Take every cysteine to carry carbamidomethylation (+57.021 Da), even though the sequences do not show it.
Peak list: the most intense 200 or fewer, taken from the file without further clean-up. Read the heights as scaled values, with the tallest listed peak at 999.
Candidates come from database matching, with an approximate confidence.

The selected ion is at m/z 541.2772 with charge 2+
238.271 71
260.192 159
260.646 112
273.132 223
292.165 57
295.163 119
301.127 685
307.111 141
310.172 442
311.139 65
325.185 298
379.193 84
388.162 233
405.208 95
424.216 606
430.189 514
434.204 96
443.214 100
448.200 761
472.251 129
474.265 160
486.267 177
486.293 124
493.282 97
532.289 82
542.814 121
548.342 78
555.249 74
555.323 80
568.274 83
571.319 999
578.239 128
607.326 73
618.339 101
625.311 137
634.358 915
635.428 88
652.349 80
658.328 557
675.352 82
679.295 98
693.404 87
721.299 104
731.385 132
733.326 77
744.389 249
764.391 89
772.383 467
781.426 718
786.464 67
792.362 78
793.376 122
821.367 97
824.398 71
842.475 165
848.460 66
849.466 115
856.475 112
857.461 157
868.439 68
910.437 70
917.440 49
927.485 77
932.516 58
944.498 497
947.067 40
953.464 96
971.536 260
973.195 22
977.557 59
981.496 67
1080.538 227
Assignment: HYFPINYK
Estimated confidence: confident, 99%
Close rivals: none found
Calculated monoisotopic mass: 1080.5393 Da; Error: +0.5 ppm; Bonds covered: 6 of 7; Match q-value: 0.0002; Protein: Interleukin-34 (IL34, Q6ZMJ4); Residues: 56-63; Organism: Homo sapiens; Precursor neutral mass: 1080.540 Da; Stretches of unproven order: Y7-K8
Fragment annotation: y2 (310.172); y3 (424.216); y5 (634.358); y6 (781.426); y7 (944.498); b2 (301.127); b3 (448.200); b4²⁺ (273.132); b5 (658.328); b6 (772.383); y2-H2O (292.165); y4-NH3²⁺ (260.646); y6-NH3 (764.391); b3-H2O (430.189); b7-H2O (917.440); a6 (744.389); internal-YF (311.139); internal-PIN (325.185)

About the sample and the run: The sample under study is from Homo sapiens. The peptides come from proteins digested with trypsin. Analysis was carried out on timsTOF Pro. Processing: isotope clusters collapsed and converted to charge 1; other peaks left as measured.